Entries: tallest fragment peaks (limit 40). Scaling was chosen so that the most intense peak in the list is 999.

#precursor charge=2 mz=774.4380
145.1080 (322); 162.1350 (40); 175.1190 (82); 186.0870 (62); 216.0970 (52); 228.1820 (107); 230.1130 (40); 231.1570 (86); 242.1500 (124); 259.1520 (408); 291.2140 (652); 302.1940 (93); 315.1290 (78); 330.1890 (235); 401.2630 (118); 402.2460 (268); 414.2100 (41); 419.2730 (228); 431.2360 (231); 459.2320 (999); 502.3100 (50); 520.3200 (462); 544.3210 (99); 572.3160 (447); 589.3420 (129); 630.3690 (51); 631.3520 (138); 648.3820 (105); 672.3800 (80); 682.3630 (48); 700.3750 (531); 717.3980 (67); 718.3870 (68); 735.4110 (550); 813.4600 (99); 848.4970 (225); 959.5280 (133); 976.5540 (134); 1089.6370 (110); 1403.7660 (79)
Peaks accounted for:
291.2140: y1 +K[iTRAQ4plex]
419.2730: y2 +Q
520.3200: y3 +T
648.3820: y4 +Q
735.4110: y5 +S
848.4970: y6 +I
976.5540: y7 +Q
1089.6370: y8 +L
259.1520: b1 +[iTRAQ4plex]-N
330.1890: b2 +A
459.2320: b3 +E
572.3160: b4 +L
700.3750: b5 +Q
813.4600: b6 +I
401.2630: y2-H2O
402.2460: y2-NH3
502.3100: y3-H2O
630.3690: y4-H2O
631.3520: y4-NH3
717.3980: y5-H2O
718.3870: y5-NH3
959.5280: y7-NH3
682.3630: b5-H2O
231.1570: a1
302.1940: a2
431.2360: a3
544.3210: a4
672.3800: a5
216.0970: SQ internal
230.1130: QT internal
242.1500: LQ internal
145.1080: whole tag
What it could be:
1. [iTRAQ4plex]-NAELQISQTQK[iTRAQ4plex] (confidence 99%)
Chemical formula: C60[13C]6H114N18[15N]2O22
Calculated monoisotopic mass: 1546.8559 Da
Explained intensity: 92%
Bond coverage: 10 of 10
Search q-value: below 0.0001
Protein's organism: Mus musculus
Observed mass: 1546.861 Da
Order not shown by the fragments: none

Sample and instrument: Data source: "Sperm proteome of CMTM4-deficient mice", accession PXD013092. Species sampled: Mus musculus. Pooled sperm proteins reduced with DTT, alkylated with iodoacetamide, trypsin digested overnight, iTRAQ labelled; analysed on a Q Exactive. Experimental condition: material: sperm; itraq mix: Cmtm4 knockout and wild type. Proteins were digested with trypsin. Spectra were acquired on Q Exactive.